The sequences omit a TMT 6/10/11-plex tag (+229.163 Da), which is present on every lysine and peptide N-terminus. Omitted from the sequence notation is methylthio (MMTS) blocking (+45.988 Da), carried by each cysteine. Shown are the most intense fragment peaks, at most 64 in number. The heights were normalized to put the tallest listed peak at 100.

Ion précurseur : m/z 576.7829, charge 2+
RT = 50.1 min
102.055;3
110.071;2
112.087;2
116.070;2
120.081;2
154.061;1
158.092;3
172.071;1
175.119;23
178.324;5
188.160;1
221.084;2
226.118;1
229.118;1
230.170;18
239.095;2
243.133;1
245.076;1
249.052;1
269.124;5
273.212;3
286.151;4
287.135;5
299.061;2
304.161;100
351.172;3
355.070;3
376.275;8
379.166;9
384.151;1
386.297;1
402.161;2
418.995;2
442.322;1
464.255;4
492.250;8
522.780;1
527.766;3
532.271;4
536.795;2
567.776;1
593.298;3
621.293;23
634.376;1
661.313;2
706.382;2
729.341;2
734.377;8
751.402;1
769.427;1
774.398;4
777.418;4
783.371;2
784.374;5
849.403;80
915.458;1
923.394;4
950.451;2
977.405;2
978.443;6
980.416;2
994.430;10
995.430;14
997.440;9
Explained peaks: imm(E) 102.055, imm(R-NH3) 112.087, y1-NH3 158.092, y1 175.119, internal LD 229.118, tag ion 230.170, internal IE 243.133, internal DE 245.076, y2-H2O 286.151, y2-NH3 287.135, y2 304.161, a1 351.172, b1 379.166, y3-NH3 402.161, a2 464.255, b2 492.250, y4 532.271, precursor-H2O^2 567.776, a3 593.298, b3 621.293, y5 661.313, a4 706.382, b4 734.377, y6 774.398, b5 849.403, a6 950.451, b6 978.443
Assignment: CIELDER
Estimated probability: 0.98
Monoisotopic mass: 1151.5518 Da; Mass error: -0.5 ppm; Bonds covered: 6 of 6; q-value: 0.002; From protein: COP9 signalosome complex subunit 3 (Cops3, O88543); Residues: 383-389; Species: Mus musculus; Order not fixed by the main ion series: none

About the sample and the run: Source organism: Mus musculus. Sample details: strain: C57BL/6J; material: quadriceps muscle; extract: TiO2 phosphopeptide enrichment (acetyl-lysine flow-through); sex: female; mixed groups: young, aged, aged + Corylin, pooled reference. Digest: trypsin. MS/MS acquired on Orbitrap Fusion Lumos.